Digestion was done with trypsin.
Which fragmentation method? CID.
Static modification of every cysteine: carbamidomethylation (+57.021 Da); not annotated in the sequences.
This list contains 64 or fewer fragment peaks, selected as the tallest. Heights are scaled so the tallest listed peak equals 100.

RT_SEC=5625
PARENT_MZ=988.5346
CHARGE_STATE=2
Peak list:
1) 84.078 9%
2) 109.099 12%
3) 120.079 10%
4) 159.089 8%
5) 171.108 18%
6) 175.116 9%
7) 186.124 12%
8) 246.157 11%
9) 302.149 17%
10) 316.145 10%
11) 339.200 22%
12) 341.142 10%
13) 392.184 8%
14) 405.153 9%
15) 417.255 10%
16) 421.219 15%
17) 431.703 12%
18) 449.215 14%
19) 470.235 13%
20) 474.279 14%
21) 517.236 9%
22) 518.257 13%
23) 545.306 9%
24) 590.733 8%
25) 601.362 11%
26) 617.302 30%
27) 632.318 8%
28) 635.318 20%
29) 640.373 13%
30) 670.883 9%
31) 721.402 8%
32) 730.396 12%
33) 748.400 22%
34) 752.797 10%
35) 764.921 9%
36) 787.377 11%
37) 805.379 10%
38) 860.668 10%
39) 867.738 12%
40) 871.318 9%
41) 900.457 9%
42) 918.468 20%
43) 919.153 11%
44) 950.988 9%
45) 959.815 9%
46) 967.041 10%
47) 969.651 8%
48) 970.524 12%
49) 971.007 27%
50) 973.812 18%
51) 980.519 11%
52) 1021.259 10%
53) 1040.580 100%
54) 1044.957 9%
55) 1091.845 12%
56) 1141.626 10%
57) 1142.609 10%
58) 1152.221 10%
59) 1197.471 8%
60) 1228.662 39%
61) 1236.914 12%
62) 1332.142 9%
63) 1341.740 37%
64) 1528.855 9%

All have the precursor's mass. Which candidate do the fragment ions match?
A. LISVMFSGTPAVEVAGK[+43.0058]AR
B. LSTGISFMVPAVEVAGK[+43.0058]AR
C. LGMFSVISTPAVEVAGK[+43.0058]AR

Pick C, LGMFSVISTPAVEVAGK[+43.0058]AR. How many b and y ions does each candidate match? 7 for A, 6 for B and 13 for C.

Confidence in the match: very likely
Peaks accounted for:
Imm-F	120.079
y1	175.116
y2	246.157
b3	302.149
y3	417.255
b4	449.215
y4	474.279
y5	545.306
b6-18	617.302
b6	635.318
b7-18	730.396
b7	748.400
b9-18	918.468
y10	1040.580
y11	1141.626
y12	1228.662
y13	1341.740